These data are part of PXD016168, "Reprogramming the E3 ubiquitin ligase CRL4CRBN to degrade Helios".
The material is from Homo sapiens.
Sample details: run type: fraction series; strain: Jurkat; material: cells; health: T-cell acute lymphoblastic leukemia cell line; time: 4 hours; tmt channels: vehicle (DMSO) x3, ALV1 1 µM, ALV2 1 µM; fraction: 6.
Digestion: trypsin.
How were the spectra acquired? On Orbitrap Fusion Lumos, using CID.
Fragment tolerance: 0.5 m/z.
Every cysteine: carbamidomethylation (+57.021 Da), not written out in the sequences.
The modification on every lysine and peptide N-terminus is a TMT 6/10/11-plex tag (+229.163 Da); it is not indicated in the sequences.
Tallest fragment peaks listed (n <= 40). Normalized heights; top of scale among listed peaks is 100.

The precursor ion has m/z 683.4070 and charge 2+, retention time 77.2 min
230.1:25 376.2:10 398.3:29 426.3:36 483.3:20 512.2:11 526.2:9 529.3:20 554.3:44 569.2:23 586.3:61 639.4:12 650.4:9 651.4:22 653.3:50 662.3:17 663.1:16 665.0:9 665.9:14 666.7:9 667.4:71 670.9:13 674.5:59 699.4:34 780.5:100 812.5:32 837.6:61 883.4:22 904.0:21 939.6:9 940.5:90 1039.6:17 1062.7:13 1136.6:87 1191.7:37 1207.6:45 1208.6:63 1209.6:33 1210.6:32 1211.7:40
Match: PVGALLGPGAER
Match confidence: 99%
Lower-ranked matches: none
Mods: only the fixed ones | Formula: C58[13C]4H105N16[15N]O17 | Mass error: +1.1 ppm | Matched intensity: 61% | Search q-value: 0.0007 | From protein: Chromodomain Y-like protein (CDYL, Q9Y232) | Position in protein: 240-251 | Protein's organism: Homo sapiens | Neutral mass: 1364.799 Da
Peak annotations:
780.5 b_6
940.5 y_10
667.4 b_5
837.6 b_7
586.3 y_6
674.5 p-H2O^2
554.3 b_4
1191.7 b_11
426.3 b_2
699.4 y_7
812.5 y_8
398.3 a_2
569.2 y_6-NH3
883.4 y_9
483.3 b_3
529.3 y_5
1039.6 y_11
1062.7 b_10
639.4 a_5
512.2 y_5-NH3
650.4 b_5-NH3
526.2 a_4